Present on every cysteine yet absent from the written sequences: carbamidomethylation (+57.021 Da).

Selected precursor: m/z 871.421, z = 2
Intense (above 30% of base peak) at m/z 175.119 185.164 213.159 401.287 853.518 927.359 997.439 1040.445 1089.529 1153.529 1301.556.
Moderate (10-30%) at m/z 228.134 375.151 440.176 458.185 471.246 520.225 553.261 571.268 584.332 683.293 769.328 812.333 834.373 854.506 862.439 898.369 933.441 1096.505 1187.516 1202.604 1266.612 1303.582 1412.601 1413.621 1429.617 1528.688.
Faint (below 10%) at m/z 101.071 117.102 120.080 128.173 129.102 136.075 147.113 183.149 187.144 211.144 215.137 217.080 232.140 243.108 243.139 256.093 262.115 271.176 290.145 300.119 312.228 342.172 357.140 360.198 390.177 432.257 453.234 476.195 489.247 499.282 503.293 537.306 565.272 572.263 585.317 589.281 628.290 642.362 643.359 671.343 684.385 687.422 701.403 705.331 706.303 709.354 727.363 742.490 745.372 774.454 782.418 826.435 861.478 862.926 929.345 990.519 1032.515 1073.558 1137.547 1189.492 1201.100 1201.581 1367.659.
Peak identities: 175.119 = y1+ +R; 432.257 = y4+ +GLS; 503.293 = y5+ +A; 687.422 = y7+ +AL; 774.454 = y8+ +S; 861.478 = y9+ +S; 990.519 = y10+ +E; 1137.547 = y11+ +M[+15.9949]; 1266.612 = y12+ +E; 215.137 = b2+ +IT; 1073.558 = y11-CH4SO+; 1202.604 = y12-CH4SO+; 187.144 = a2+; 862.926 = prec-NH3++; 120.080 = Imm-F
ID: ITNFEM[+15.9949]ESSALAGLSR
Reliability: highly likely
Mods: oxidation on M6
Monoisotopic mass: 1740.8353 Da
Share of listed intensity explained: 11%
Precursor neutral mass: 1740.827 Da
Order not shown by the fragments: I1-T2, N3-F4, A10-L11, G13-S15
Further peaks fit a co-eluting peptide: VIVQNFIDEYCQGR (2+, m/z 870.92): 213.159 = b2+; 232.140 = y2+; 312.228 = b3+; 360.198 = y3+; 520.225 = y4+; 683.293 = y5+; 812.333 = y6+; 927.359 = y7+; 1040.445 = y8+; 1187.516 = y9+; 1301.556 = y10+; 1429.617 = y11+; 1528.688 = y12+

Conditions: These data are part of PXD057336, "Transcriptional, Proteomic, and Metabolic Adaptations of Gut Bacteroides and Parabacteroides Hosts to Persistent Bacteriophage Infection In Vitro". The peptides result from digestion with trypsin. The measurements used Orbitrap Exploris 480 as the mass spectrometer and HCD for fragmentation.